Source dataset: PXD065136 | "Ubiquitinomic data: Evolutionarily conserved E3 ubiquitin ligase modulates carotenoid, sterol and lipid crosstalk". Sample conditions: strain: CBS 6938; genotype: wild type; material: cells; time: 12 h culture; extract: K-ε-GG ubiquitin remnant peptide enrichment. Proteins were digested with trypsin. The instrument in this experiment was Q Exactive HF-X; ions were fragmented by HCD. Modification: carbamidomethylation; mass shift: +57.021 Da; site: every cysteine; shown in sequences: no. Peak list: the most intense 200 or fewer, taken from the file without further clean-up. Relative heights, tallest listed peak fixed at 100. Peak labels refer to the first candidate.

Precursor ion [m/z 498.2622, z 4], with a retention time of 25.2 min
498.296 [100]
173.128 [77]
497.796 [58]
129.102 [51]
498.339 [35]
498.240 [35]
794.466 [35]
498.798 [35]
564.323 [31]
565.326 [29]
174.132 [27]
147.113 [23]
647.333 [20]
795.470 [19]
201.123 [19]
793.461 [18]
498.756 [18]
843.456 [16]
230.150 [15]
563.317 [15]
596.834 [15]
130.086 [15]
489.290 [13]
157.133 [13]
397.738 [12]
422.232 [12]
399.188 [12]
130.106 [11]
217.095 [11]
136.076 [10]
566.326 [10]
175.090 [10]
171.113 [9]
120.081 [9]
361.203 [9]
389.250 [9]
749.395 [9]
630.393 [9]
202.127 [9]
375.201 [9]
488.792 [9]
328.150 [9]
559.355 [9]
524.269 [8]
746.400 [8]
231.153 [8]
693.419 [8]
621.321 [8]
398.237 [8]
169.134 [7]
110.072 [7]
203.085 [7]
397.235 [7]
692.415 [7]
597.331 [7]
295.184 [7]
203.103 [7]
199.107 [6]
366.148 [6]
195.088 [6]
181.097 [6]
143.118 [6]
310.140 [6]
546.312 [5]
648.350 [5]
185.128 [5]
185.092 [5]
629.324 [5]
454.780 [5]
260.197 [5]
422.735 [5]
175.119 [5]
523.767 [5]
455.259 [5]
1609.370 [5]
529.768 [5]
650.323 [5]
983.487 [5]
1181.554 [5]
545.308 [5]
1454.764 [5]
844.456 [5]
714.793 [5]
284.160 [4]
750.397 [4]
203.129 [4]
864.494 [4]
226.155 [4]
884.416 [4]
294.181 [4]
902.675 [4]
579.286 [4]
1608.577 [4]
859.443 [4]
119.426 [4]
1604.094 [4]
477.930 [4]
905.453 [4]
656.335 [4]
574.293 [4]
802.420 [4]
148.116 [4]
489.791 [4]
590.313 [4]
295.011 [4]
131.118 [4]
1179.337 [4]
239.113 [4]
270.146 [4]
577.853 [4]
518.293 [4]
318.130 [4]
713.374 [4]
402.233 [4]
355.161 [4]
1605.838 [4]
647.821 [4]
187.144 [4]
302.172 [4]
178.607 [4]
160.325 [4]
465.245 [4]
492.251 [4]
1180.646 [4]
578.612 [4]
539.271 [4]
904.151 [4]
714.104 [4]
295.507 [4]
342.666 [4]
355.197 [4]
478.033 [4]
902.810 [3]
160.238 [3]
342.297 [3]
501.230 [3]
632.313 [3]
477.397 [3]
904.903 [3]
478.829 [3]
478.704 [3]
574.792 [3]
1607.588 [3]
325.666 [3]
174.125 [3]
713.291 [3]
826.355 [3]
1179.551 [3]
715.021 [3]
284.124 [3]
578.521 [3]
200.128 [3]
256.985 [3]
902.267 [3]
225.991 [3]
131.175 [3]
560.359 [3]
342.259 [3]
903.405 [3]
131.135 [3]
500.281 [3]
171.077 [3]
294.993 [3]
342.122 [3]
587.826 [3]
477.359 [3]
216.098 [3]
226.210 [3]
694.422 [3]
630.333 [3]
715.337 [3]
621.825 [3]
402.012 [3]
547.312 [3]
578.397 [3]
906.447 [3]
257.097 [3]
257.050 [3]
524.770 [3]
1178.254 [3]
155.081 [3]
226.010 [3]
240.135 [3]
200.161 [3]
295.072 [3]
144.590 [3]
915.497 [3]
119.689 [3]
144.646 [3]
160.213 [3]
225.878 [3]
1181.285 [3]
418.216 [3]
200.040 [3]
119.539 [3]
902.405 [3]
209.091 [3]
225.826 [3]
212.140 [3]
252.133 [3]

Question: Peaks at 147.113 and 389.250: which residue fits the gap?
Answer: It works out to 242.137, which fits lysine (K) with a diglycine remnant of ubiquitin (residue mass 242.138).

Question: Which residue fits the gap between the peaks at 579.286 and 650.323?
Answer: A difference of 71.037 is observed; it matches alanine (A), residue mass 71.037.

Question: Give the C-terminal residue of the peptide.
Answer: Lysine, symbol K.

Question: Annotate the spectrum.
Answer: 147.113 y1 +K, 389.250 y2 +K[+114.0429], 518.293 y3 +E, 647.333 y4 +E, 746.400 y5 +V, 843.456 y6 +P, 422.232 y6(2+), 621.321 y10(2+), 579.286 b5, 650.323 b6 +A, 325.666 b6(2+), 749.395 b7 +V, 375.201 b7(2+), 574.293 b11(2+), 129.102 y1-H2O, 130.086 y1-NH3, 500.281 y3-H2O, 629.324 y4-H2O, 632.313 b6-H2O, 465.245 b9-H2O(2+), 529.768 b10-H2O(2+), 110.072 imm(H), 130.106 y1-H2O 13C, 148.116 y1 13C, 422.735 y6(2+) 13C, 574.792 b11(2+) 13C, 621.825 y10(2+) 13C, 630.333 y4-H2O 13C, 750.397 b7 13C, 844.456 y6 13C

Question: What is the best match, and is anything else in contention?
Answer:
1. KHTPDAVPTEAPVEEK[+114.0429]K [0.99]

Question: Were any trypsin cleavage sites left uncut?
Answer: 1 missed: after K1.